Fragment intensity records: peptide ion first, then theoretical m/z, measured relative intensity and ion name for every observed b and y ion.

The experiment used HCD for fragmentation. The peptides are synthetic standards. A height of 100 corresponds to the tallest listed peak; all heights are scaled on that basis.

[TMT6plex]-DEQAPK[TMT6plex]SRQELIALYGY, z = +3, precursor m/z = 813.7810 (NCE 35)
182.081, 37% y1
239.103, 35% y2
345.197, 25% b1
402.166, 14% y3
474.240, 11% b2
564.327, 5% b6^2
602.298, 17% b3
607.843, 2% b7^2
673.335, 16% b4
685.893, 5% b8^2
749.923, 2% b9^2
814.444, 92% b10^2
835.477, 4% y12^2
870.986, 49% b11^2
884.004, 4% y13^2
919.522, 12% y14^2
927.528, 69% b12^2
963.046, 100% b13^2
1019.589, 36% b14^2
1101.120, 5% b15^2
1129.631, 4% b16^2

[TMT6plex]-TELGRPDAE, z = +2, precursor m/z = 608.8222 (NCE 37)
148.060, 5% y1
219.098, 5% y2
331.218, 6% b1
334.124, 2% y3
393.737, 22% b5^2
431.177, 19% y4
442.264, 3% b6^2
460.260, 21% b2
499.777, 100% b7^2
535.296, 7% b8^2
573.345, 17% b3
630.366, 13% b4
644.300, 6% y6
757.384, 18% y7
786.467, 3% b5
886.427, 12% y8

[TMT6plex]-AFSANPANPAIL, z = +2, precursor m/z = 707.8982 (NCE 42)
132.102, 1% y1
245.186, 7% y2
301.207, 15% b1
413.276, 3% y4
448.276, 12% b2
535.308, 21% b3
606.345, 31% b4
720.388, 100% b5
817.441, 5% b6
888.478, 11% b7
1002.521, 12% b8

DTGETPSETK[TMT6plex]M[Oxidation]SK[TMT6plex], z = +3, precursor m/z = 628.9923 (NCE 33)
217.082, 15% b2
274.103, 5% b3
376.276, 8% y1
403.146, 7% b4
463.308, 4% y2
484.304, 6% y4^2
504.194, 7% b5
534.828, 13% y5^2
599.349, 4% y6^2
610.343, 4% y3
642.865, 14% y7^2
691.392, 100% y8^2
741.916, 27% y9^2
834.948, 9% y11^2

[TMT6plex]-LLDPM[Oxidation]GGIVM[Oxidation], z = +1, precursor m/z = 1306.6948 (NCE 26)
343.254, 3% b1
456.338, 7% b2
571.365, 100% b3
668.418, 2% b4
736.337, 27% y7
815.453, 7% b5
851.364, 4% y8
872.475, 4% b6
929.496, 5% b7
964.448, 3% y9
1042.580, 23% b8
1141.649, 37% b9

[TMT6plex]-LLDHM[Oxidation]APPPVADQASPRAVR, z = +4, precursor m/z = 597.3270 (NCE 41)
175.119, 18% y1
299.693, 1% y5^2
343.209, 1% y6^2
343.254, 12% b1
345.224, 4% y3
354.716, 70% b4^2
422.902, 6% y12^3
428.233, 30% b5^2
442.757, 23% y8^2
455.253, 10% y13^3
456.338, 10% b2
463.752, 7% b6^2
487.604, 1% y14^3
500.270, 2% y9^2
512.278, 1% b7^2
535.789, 11% y10^2
571.365, 100% b3
585.323, 7% y11^2
598.378, 4% y5
633.849, 34% y12^2
682.376, 29% y13^2
685.410, 1% y6
708.424, 20% b4
730.902, 11% y14^2
756.448, 2% y7
766.421, 3% y15^2
855.460, 3% b5
884.506, 6% y8
926.497, 1% b6
1070.570, 2% y10
1266.691, 2% y12

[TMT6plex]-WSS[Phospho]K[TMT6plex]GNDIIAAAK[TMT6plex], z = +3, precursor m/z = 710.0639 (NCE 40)
376.276, 86% y1
416.250, 33% b1
447.313, 59% y2
503.282, 12% b2
518.350, 61% y3
551.327, 6% y9^2
589.387, 100% y4
657.318, 22% b7^2
702.471, 45% y5
713.860, 4% b8^2
729.956, 10% y10^2
770.402, 3% b9^2
815.555, 30% y6
930.582, 6% y7
1101.646, 5% y9

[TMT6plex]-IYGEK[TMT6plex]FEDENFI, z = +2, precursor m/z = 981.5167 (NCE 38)
279.170, 5% y2
343.254, 55% b1
506.318, 20% b2
563.339, 7% b3
598.858, 10% b6^2
663.379, 19% b7^2
692.382, 18% b4
720.892, 100% b8^2
785.414, 28% b9^2
842.435, 50% b10^2
915.969, 10% b11^2
1049.640, 3% b5
1196.708, 1% b6
1270.652, 4% y8
1325.751, 1% b7
1440.777, 4% b8
1456.716, 4% y10
1569.820, 1% b9
1619.779, 4% y11

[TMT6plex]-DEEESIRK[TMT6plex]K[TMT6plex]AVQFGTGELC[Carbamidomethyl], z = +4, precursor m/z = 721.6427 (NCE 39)
179.048, 100% y1
292.133, 14% y2
345.197, 28% b1
474.240, 5% b2
601.691, 1% b9^3
603.282, 6% b3
625.370, 2% b10^3
658.393, 4% b11^3
701.079, 7% b12^3
732.325, 5% b4
750.102, 4% b13^3
769.109, 6% b14^3
802.791, 4% b15^3
819.357, 2% b5
821.799, 11% b16^3
864.813, 12% b17^3
1051.115, 2% b12^2
1203.683, 2% b15^2
1205.662, 2% y17^2

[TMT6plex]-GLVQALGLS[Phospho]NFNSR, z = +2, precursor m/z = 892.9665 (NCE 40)
175.119, 68% y1
262.151, 14% y2
287.192, 71% b1
376.194, 8% y3
400.276, 100% b2
499.344, 57% b3
523.262, 10% y4
627.403, 87% b4
637.305, 15% y5
698.440, 67% b5
811.524, 41% b6
868.545, 22% b7

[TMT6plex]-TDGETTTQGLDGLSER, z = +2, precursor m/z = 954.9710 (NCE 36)
175.119, 32% y1
304.162, 4% y2
331.218, 13% b1
391.194, 5% y3
446.245, 47% b2
503.266, 5% b3
504.278, 2% y4
561.299, 100% y5
632.309, 14% b4
676.326, 4% y6
733.357, 6% b5
789.410, 1% y7
834.404, 5% b6
846.432, 4% y8
935.452, 4% b7
974.490, 2% y9
1063.510, 3% b8
1075.538, 2% y10
1120.532, 3% b9
1176.585, 2% y11
1233.616, 1% b10
1277.633, 2% y12
1348.643, 3% b11
1463.697, 1% y14

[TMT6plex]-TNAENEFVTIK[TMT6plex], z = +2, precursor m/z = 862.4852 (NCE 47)
331.218, 69% b1
376.276, 95% y1
445.261, 100% b2
489.360, 27% y2
516.298, 54% b3
590.407, 26% y3
645.341, 57% b4
689.476, 6% y4
759.383, 47% b5
836.544, 3% y5
888.426, 48% b6
1035.495, 12% b7

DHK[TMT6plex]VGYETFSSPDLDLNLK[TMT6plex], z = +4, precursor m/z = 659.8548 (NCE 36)
376.276, 100% y1
436.226, 11% b9^3
489.360, 49% y2
564.940, 43% b13^3
580.301, 18% b8^2
603.403, 68% y3
640.977, 40% b15^3
653.835, 23% b9^2
697.351, 25% b10^2
716.487, 30% y4
740.867, 29% b11^2
766.441, 15% b5
831.514, 13% y5
846.907, 44% b13^2
903.449, 8% b14^2
960.962, 54% b15^2
1074.526, 5% b17^2